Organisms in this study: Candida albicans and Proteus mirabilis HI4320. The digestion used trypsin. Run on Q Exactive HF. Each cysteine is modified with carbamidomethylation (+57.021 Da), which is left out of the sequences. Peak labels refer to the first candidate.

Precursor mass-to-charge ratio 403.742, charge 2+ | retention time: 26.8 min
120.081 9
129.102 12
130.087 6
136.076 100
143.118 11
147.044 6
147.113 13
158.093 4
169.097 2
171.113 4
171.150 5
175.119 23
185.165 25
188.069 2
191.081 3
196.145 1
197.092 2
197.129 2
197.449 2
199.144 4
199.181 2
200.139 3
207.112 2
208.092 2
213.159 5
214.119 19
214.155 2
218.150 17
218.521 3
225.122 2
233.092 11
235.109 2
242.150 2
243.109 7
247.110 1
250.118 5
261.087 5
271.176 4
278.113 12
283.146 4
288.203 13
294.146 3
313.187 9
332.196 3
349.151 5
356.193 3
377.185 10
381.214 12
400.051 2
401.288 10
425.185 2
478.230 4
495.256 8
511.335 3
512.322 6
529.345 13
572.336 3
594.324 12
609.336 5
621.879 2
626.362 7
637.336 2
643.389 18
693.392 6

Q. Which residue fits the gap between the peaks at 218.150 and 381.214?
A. For a gap of 163.064, the match is tyrosine (Y), with residue mass 163.063.

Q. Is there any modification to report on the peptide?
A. None.

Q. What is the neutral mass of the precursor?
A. Taking the proton mass 1.00728 off the m/z and then multiplying by 2 gives 805.469 Da.

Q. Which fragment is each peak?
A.
* 147.11 = y1
* 218.15 = y2
* 381.21 = y3
* 495.26 = y4
* 594.32 = y5
* 693.39 = y6
* 213.16 = b2
* 129.10 = y1-H2O
* 130.09 = y1-NH3
* 200.14 = y2-H2O
* 478.23 = y4-NH3
* 185.17 = a2
* 171.15 = int. VV-CO
* 199.14 = int. VV
* 207.11 = int. YA-CO
* 214.12 = int. VN
* 235.11 = int. YA
* 250.12 = int. NY-CO
* 278.11 = int. NY
* 313.19 = int. VVN
* 349.15 = int. NYA
* 377.19 = int. VNY
* 136.08 = immonium Y

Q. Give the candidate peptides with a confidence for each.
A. IVVNYAK [0.99]